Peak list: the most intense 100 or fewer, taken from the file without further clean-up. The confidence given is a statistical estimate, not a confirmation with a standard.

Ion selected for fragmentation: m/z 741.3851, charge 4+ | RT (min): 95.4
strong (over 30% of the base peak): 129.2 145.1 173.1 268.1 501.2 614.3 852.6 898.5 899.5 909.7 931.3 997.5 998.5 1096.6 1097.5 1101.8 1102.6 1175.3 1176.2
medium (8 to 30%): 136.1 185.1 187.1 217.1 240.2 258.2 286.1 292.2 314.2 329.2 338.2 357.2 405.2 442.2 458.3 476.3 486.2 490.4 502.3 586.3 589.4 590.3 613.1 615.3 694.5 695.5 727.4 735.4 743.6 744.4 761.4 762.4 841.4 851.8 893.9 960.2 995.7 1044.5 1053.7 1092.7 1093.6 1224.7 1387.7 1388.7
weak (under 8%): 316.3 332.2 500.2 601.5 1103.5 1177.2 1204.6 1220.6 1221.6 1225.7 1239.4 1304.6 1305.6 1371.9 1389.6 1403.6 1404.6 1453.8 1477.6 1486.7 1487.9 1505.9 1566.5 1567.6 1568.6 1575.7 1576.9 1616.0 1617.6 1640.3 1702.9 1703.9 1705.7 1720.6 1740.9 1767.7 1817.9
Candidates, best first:
1. ATLAEKFPDATDSEVYKVVGNLLYYR (prob. 99%)
Mods: none
Molecular formula: C136H208N32O42
Theoretical neutral mass: 2961.5124 Da
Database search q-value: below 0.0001
From protein: Ras GTPase-activating-like protein IQGAP3 (IQGAP3, Q86VI3)
Residues: 1153-1178
Neutral mass: 2961.511 Da
Peaks accounted for:
| m/z | ion |
|---|---|
| 1101.8 | y19^2 |
| 898.5 | y7 |
| 997.5 | y8 |
| 501.2 | y3 |
| 614.3 | y4 or b6 |
| 1175.3 | y20^2 or b22^2 |
| 145.1 | a2 |
| 268.1 | b3-18 |
| 1096.6 | y9 |
| 173.1 | b2 |
| 909.7 | y15^2 |
| 899.5 | y7 M+1 |
| 931.3 | y24^3 |
| 998.5 | y8 M+1 |
| 1097.5 | y9 M+1 |
| 1092.7 | y19-18^2 |
| 694.5 | y11^2 |
| 960.2 | y16^2 |
| 995.7 | y17^2 |
| 761.4 | b7 |
| 851.8 | y14^2 |
| 841.4 | y6 |
| 613.1 | y10^2 |
| 502.3 | y3 M+1 |
| 136.1 | imm(Y) |
| 338.2 | y2 |
| 1224.7 | y10 |
| 744.4 | b7-17 or y12^2 |
| 258.2 | a3 |
| 286.1 | b3 |
| 1044.5 | b10 |
| 727.4 | y5 |
| 458.3 | a5 |
| 762.4 | b7 M+1 |
| 329.2 | a4 |
| 357.2 | b4 |
| 1387.7 | y11 |
| 1388.7 | y11 M+1 |
| 486.2 | b5 |
| 1225.7 | y10 M+1 |
| 1239.4 | y21^2 |
| 1486.7 | y12 |
| 1575.7 | b15 |
| 1487.9 | y12 M+1 |
| 1702.9 | y14 |
| 1703.9 | y14 M+1 |
| 1576.9 | b15 M+1 |
| 1817.9 | y15 |

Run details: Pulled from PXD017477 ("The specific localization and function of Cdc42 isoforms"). Derived from Homo sapiens. Recorded for this sample: strain: HEK; material: cell lysate; extract: GFP-Trap immunoprecipitation, on-bead trypsin/LysC digest; time: 2 days after transfection. Proteolytic enzyme: trypsin. Tandem mass spectra were obtained on Orbitrap Fusion by means of HCD fragmentation. Fragment m/z values are accurate only to about 0.5.